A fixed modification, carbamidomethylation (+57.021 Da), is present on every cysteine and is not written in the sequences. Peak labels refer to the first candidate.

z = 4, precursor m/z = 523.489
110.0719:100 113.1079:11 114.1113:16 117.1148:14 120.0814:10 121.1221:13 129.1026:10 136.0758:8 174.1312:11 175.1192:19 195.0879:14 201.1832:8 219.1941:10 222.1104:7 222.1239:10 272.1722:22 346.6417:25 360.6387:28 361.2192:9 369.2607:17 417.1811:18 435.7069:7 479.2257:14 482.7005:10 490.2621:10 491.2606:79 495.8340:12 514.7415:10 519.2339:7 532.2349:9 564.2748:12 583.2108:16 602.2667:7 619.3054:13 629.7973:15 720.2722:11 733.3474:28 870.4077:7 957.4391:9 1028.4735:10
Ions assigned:
ion	m/z
y1 +R	175.1192
y3 +SV	361.2192
y4 +E	490.2621
y5 +E	619.3054
y6 +N	733.3474
y7 +H	870.4077
y7^2+	435.7069
y8 +S	957.4391
y8^2+	479.2257
y9 +A	1028.4735
y9^2+	514.7415
y10^2+ +V	564.2748
y11^2+ +M	629.7973
b2 +HG	195.0879
b5 +PMC	583.2108
b6 +H	720.2722
b6^2+	360.6387
b7^2+ +L	417.1811
b8^2+ +M	482.7005
b9^2+ +V	532.2349
p-NH3^4+	519.2339
imm(H)	110.0719
Proposed peptides:
* HGPMCHLMVASHNEESVR | firm, 99%
Modified residues: only the fixed ones
Matched intensity: 56%
Bonds covered: 13 of 17
Species: Homo sapiens

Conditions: Species: Homo sapiens. Sample conditions: material: kidney tissue; method: LC-MS/MS, Q Exactive HF. Digest: trypsin. Dissociation method: HCD.